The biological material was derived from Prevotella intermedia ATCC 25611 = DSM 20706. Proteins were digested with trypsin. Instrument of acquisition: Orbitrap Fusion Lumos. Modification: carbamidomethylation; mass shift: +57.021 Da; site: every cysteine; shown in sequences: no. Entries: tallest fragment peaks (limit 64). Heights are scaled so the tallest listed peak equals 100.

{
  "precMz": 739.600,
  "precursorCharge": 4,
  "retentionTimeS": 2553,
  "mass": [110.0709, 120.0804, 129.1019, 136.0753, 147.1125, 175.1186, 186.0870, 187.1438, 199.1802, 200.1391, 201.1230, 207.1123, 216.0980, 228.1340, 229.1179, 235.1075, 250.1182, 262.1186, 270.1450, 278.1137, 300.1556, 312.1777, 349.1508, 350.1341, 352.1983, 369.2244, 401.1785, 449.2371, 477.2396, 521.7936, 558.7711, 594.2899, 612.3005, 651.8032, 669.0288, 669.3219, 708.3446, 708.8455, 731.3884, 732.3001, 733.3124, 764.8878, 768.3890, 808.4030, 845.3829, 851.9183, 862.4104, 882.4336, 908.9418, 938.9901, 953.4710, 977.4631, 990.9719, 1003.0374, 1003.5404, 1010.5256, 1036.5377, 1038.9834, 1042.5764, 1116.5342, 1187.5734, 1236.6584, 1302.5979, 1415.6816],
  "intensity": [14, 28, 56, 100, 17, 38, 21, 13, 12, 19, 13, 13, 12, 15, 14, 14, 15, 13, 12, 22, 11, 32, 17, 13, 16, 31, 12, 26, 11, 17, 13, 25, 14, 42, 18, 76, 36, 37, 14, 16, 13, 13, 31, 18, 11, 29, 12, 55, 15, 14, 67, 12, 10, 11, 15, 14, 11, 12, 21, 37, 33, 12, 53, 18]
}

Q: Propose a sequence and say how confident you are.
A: GGANTSFNINYNSSLIDAYANVGYHHR
Match confidence: almost certain, 99%
Lower-ranked matches: none found

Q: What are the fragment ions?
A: 110.0709 immonium H | 120.0804 immonium F | 136.0753 immonium Y | 175.1186 y1 | 186.0870 b3 | 200.1391 NI-CO internal | 201.1230 SL internal | 207.1123 SF-CO internal | 216.0980 NT internal | 228.1340 NI internal | 229.1179 ID internal | 235.1075 SF internal | 250.1182 NY-CO internal | 262.1186 FN internal | 278.1137 NY internal | 300.1556 IDA internal | 312.1777 y2 | 349.1508 SFN internal | 350.1341 DAY internal | 401.1785 b5 | 449.2371 y3 | 477.2396 y8 2+ | 558.7711 y9 2+ | 594.2899 y10 2+ | 612.3005 y4 | 651.8032 y11 2+ | 669.3219 y5 | 708.3446 y12 2+ | 708.8455 y12 2+ 13C | 732.3001 b8-NH3 | 764.8878 y13 2+ | 768.3890 y6 | 808.4030 y14 2+ | 845.3829 b9-NH3 | 851.9183 y15 2+ | 862.4104 b9 | 882.4336 y7 | 908.9418 y16 2+ | 953.4710 y8 | 1038.9834 y18-NH3 2+ | 1116.5342 y9 | 1187.5734 y10 | 1302.5979 y11 | 1415.6816 y12

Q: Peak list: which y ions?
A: y1, y2, y3, y4, y5, y6, y7, y8, y9, y10, y11, y12, y13, y14, y15 and y16.

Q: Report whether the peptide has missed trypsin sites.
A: Zero.

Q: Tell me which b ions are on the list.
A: b3, b5 and b9.

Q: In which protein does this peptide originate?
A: TonB-dependent receptor (CUB97_04060, A0A2M8M8G2), residues 270 to 296 (not unique: other genes encoding it, 12).